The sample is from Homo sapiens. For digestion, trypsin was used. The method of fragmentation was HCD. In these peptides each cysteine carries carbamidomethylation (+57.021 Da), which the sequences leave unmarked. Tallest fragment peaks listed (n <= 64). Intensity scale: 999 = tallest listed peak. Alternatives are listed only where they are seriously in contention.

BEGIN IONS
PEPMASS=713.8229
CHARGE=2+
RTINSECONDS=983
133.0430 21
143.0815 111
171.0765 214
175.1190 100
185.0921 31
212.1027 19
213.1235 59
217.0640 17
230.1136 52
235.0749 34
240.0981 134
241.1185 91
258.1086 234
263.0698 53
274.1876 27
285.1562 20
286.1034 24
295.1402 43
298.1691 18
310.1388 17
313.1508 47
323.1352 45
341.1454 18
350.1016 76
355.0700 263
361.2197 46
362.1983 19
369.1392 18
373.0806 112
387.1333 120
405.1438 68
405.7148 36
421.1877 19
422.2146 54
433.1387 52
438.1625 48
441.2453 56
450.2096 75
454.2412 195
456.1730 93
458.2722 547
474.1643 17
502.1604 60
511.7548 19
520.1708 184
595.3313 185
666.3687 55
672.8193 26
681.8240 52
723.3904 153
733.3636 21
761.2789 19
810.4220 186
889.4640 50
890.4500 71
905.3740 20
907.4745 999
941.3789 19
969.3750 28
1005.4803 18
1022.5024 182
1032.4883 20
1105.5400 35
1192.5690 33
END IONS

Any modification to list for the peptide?
Yes, it is modified: acetylation on the N-terminus.

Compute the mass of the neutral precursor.
That works out to 1425.631 Da: (m/z − 1.00728) × 2.

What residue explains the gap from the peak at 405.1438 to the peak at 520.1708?
Between the peaks lies a gap of 115.0270, matching aspartate (D), for which the residue mass is 115.0269.

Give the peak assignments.
y1 175.1190
int. PS 185.0921
y2 274.1876
int. PSGA 313.1508
y3 361.2197
y7(2+) 362.1983
b4-18 387.1333
b4 405.1438
y8(2+) 405.7148
y4-17 441.2453
int. PSGAH 450.2096
y9(2+) 454.2412
y4 458.2722
b5-18 502.1604
y10(2+) 511.7548
b5 520.1708
y5 595.3313
y6 666.3687
y7 723.3904
b8 761.2789
y8 810.4220
y9-18 889.4640
y9-17 890.4500
y9 907.4745
a10 941.3789
b10 969.3750
y10-17 1005.4803
y10 1022.5024

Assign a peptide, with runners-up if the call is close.
(+42.01)-SGSMDPSGAHPSVR (confidence 0.99)

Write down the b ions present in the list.
b4, b5, b8 and b10.

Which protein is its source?
KH domain-containing, RNA-binding, signal transduction-associated protein 1 (KHDRBS1, Q07666), residues 18 to 31.

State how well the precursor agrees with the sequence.
Theory gives m/z 713.8226; the error is then +0.4 ppm.

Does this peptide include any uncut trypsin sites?
No.